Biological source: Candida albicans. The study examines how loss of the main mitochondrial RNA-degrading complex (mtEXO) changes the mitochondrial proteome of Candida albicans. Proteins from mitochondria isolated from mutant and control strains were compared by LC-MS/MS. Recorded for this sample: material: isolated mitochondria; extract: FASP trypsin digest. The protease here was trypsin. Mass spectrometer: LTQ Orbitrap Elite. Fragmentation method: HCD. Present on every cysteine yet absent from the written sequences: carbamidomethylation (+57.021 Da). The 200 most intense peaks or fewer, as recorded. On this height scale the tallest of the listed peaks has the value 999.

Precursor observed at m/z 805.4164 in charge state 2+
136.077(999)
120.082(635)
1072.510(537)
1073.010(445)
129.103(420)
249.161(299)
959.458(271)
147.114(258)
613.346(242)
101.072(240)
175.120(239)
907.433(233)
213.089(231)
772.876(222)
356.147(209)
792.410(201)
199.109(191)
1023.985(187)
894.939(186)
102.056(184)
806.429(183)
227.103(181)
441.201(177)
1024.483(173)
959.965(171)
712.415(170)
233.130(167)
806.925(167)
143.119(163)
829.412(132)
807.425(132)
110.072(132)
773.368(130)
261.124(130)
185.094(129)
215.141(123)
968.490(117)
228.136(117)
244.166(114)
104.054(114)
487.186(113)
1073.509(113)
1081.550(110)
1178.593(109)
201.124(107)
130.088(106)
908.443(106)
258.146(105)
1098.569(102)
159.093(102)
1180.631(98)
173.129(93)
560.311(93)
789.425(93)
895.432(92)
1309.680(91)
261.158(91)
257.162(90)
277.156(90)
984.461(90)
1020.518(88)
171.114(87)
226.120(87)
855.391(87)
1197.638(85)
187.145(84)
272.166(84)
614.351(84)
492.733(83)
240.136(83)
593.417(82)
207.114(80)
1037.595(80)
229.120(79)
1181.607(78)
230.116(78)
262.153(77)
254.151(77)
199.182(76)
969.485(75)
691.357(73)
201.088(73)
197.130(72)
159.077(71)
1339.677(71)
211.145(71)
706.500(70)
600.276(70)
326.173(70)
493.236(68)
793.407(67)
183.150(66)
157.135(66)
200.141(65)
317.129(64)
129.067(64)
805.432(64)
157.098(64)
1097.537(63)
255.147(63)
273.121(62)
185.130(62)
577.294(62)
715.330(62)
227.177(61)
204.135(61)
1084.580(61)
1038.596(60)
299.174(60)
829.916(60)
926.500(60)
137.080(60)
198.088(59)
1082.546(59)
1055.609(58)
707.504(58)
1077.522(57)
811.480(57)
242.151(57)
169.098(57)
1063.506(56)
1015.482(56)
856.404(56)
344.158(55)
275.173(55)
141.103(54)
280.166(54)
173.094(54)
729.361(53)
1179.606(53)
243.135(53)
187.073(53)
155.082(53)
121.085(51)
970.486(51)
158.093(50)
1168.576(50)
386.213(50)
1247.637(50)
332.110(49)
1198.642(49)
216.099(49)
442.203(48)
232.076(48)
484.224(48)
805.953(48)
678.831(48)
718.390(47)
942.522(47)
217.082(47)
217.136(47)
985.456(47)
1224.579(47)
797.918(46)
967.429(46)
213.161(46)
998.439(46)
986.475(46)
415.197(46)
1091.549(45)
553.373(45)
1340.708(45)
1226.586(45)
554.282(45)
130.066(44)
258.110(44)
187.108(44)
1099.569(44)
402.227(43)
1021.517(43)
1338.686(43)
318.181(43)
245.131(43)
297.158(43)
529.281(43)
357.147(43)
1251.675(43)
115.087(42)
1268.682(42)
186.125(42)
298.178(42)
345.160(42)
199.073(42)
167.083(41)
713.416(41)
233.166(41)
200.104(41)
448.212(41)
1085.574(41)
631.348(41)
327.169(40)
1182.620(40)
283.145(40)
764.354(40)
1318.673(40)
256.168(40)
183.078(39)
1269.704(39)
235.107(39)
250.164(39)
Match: GAMGIVLIYDVTDSR
Chance of being right: 90%
Lower-ranked matches: none
PTMs: none | Calculated mass: 1608.8181 Da | Share of listed intensity explained: 12% | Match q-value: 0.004 | Organism: Candida albicans | Observed mass: 1608.818 Da
Fragment annotation: 136.08: immonium Y; 101.07: a(2); 175.12: y(1); 104.05: immonium M; 1081.55: y(9); 1180.63: y(10); 855.39: y(7); 262.15: y(2); 317.13: b(4); 129.07: b(2); 577.29: y(5); 137.08: immonium Y iso1; 1082.55: y(9) iso1; 158.09: y(1)-NH3; 529.28: b(6)